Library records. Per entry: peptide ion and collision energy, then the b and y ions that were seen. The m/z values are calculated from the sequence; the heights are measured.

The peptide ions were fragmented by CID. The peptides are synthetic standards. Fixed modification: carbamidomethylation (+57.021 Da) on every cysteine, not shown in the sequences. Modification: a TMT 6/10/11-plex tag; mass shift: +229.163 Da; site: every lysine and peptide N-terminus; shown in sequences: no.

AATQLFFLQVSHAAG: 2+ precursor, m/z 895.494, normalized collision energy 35
301.207 2 b1
355.172 3 y4
372.244 1 b2
442.204 6 y5
473.292 1 b3
541.273 5 y6
601.351 5 b4
669.331 2 y7
709.875 2 y13++
714.435 15 b5
782.416 4 y8
786.940 28 b12++
822.459 100 b13++
857.978 93 b14++
861.503 14 b6
929.484 3 y9
1008.572 16 b7
1076.552 3 y10
1121.656 14 b8
1189.636 1 y11
1249.714 13 b9
1348.783 17 b10
1418.743 6 y13
1435.815 10 b11
1489.780 1 y14

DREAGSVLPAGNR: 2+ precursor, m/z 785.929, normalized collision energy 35
345.197 9 b1
472.754 4 b7++
501.298 7 b2
514.273 21 y5
529.296 2 b8++
613.834 100 y12++
627.357 5 y6
630.341 9 b3
641.851 4 b11++
698.873 12 b12++
701.378 9 b4
726.426 7 y7
758.399 5 b5
813.458 4 y8
870.479 4 y9
941.516 12 y10
944.500 7 b7
1057.584 21 b8
1070.559 12 y11
1225.674 2 b10
1226.660 4 y12
1396.738 9 b12

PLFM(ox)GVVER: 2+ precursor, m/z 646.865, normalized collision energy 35
251.653 1 y4++
304.162 7 y2
403.230 8 y3
440.307 43 b2
502.298 5 y4
559.320 100 y5
587.375 38 b3
706.355 13 y6
734.411 16 b4
791.432 17 b5
853.424 21 y7
890.501 46 b6
966.508 12 y8
989.569 34 b7
1118.612 69 b8

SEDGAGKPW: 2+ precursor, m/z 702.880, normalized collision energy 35
302.150 6 y2
317.202 4 b1
446.245 11 b2
552.308 81 b7++
561.272 100 b3
600.835 12 b8++
618.293 6 b4
659.408 3 y3
689.330 4 b5
716.429 8 y4
746.352 5 b6
787.466 5 y5
844.488 95 y6
959.515 11 y7
1088.557 4 y8
1103.610 9 b7

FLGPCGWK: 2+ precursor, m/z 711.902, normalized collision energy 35
376.276 22 y1
377.239 54 b1
438.734 4 y5++
490.323 42 b2
547.344 35 b3
562.355 9 y2
619.377 19 y3
644.397 1 b4
779.407 8 y4
804.428 7 b5
861.449 7 b6
876.460 54 y5
933.481 100 y6
1046.565 57 y7
1047.528 18 b7

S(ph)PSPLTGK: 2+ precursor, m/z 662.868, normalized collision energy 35
372.744 1 y5++
376.276 9 y1
397.169 43 b1
416.260 1 y6++
433.297 8 y2
464.787 1 y7++
534.345 8 y3
581.253 5 b3
647.429 10 y4
678.306 2 b4
744.482 38 y5
791.390 4 b5
831.514 3 y6
892.438 1 b6
928.567 100 y7
949.459 2 b7

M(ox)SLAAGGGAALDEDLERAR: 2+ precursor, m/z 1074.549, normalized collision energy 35
644.384 50 y5
759.411 17 y6
888.453 100 y7
1260.646 67 b12
1504.715 33 b14

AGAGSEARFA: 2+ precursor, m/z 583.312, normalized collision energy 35
237.123 6 y2
301.207 10 b1
358.229 8 b2
393.224 5 y3
429.266 11 b3
464.262 100 y4
465.254 96 b8++
486.287 9 b4
538.788 12 b9++
573.319 15 b5
593.304 1 y5
680.336 3 y6
702.362 92 b6
737.358 10 y7
773.399 14 b7
808.395 6 y8
865.416 23 y9

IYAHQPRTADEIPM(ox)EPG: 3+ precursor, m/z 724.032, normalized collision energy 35
546.223 16 y5
691.873 6 b10++
714.414 1 b4
756.394 7 b11++
812.936 100 b12++
934.980 11 b14++
999.501 49 b15++

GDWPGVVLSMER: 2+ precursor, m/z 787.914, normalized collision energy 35
287.192 7 b1
304.162 3 y2
402.219 100 b2
435.202 2 y3
522.234 5 y4
587.308 2 y10++
588.298 27 b3
635.318 7 y5
685.351 2 b4
734.387 11 y6
742.372 14 b5
833.455 3 y7
841.441 28 b6
890.476 8 y8
940.509 22 b7
987.529 65 y9
1053.593 14 b8
1140.625 6 b9
1173.609 86 y10
1271.666 3 b10
1288.635 4 y11
1400.708 15 b11